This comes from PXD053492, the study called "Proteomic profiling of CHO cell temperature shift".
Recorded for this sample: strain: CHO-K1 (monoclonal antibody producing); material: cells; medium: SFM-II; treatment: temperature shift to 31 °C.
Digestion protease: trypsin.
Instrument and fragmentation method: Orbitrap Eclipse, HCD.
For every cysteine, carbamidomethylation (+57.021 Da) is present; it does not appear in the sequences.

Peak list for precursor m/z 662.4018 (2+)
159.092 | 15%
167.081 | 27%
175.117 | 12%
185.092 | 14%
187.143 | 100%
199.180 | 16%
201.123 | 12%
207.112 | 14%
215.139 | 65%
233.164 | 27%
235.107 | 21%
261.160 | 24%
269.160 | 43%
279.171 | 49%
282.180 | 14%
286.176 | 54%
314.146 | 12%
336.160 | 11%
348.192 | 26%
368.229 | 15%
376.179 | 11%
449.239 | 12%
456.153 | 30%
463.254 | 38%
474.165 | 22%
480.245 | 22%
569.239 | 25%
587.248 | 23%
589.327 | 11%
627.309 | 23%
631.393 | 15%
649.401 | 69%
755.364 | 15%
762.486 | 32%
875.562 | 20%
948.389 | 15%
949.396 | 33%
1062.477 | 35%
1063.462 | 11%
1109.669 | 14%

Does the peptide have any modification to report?
No reportable modification.

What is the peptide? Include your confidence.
{"TLAYLLPAIVHI": "secure"}

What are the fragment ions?
a2 at 187.14, y6 at 649.40, b2 at 215.14, b3 at 286.18, y2 at 269.16, y7 at 762.49, int(LAY) at 348.19, int(AY) at 235.11, y8 at 875.56, y3 at 368.23, y10 at 1109.67, int(LPA) at 282.18, int(AY-CO) at 207.11, b4 at 449.24

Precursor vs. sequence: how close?
With a calculated m/z of 662.4054, the error comes to -5.4 ppm.

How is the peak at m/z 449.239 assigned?
That's b4 at m/z 449.239, in other words the first 4 residues (TLAY), charge 1+.